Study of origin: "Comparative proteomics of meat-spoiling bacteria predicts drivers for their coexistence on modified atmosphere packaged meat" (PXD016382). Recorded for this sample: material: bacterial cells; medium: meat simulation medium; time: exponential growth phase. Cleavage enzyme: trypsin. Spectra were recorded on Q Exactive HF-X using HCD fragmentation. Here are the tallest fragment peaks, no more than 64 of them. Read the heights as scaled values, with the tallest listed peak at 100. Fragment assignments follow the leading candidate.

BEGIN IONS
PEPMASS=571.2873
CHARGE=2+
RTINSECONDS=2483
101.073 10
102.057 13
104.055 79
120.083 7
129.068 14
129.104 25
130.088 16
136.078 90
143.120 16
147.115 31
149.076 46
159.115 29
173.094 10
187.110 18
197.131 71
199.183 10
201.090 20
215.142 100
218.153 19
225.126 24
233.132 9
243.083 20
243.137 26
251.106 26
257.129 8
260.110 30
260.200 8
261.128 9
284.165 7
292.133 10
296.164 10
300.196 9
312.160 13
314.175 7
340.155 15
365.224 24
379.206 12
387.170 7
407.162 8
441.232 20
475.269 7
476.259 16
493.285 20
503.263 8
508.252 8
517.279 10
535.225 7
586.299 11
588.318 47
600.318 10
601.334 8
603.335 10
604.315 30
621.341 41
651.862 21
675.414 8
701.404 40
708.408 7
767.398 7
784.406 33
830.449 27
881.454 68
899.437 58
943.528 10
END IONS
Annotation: 147.115 = y1 | 218.153 = y2 | 365.224 = y3 | 493.285 = y4 | 621.341 = y5 | 784.406 = y6 | 899.437 = y7 | 243.137 = b2 | 129.104 = y1-H2O | 130.088 = y1-NH3 | 475.269 = y4-H2O | 476.259 = y4-NH3 | 604.315 = y5-NH3 | 225.126 = b2-H2O | 340.155 = b3-H2O | 102.057 = a1 | 215.142 = a2 | 407.162 = int. DYQ | 535.225 = int. DYQQ | 101.073 = imm(Q) | 120.083 = imm(F) | 136.078 = imm(Y)
Top hit: EIDYQQFAK
Match confidence: almost certain, 99%
PTMs: none; Monoisotopic mass: 1140.5451 Da; From protein: Isopentenyl-diphosphate delta-isomerase (fni, A0AAW8R5I6); Position in protein: 341-349